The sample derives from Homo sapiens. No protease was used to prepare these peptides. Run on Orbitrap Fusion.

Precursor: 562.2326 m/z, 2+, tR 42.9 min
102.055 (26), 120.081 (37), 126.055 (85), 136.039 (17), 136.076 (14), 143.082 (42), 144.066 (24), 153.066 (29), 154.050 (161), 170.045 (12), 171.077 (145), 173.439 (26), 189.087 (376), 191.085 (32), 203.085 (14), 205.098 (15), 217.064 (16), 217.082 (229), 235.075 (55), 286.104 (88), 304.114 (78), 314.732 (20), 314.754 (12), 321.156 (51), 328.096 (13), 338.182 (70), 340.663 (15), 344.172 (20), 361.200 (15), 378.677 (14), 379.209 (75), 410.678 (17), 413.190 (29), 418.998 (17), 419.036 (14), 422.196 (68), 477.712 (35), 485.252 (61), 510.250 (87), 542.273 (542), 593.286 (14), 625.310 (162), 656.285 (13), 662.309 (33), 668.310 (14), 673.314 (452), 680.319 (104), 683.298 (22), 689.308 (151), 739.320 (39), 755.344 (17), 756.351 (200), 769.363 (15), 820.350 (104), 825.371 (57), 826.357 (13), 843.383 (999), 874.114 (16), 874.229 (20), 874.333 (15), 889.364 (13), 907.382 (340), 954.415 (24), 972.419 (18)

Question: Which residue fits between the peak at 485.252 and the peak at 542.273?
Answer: The gap is 57.021, which matches glycine (G), residue mass 57.021.

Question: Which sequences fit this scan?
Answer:
- SESM[Oxidation]MGFRY: highly likely
- SESMM[Oxidation]GFRY: less likely

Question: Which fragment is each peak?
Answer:
102.06 Imm-E
120.08 Imm-F
136.08 Imm-Y
189.09 a2
205.10 int(GF)
217.06 int(SM[Oxidation]-H2O)
217.08 b2
235.08 int(SM[Oxidation])
286.10 b3-H2O
304.11 b3
321.16 y2-NH3
338.18 y2
361.20 int(GFR)
378.68 y6-CH4SO^2
410.68 y6^2
485.25 y3
542.27 y4
656.29 y5-NH3
673.31 y5
756.35 y6-CH4SO
820.35 y6
843.38 y7-CH4SO
889.36 y7-H2O
907.38 y7

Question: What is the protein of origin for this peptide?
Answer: Dystrobrevin alpha (DTNA, Q9Y4J8), residues 248 to 256.

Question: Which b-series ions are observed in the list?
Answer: b2 and b3.

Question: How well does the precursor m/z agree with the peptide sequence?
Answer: The calculated m/z comes out at 562.2310, for an error of +2.9 ppm.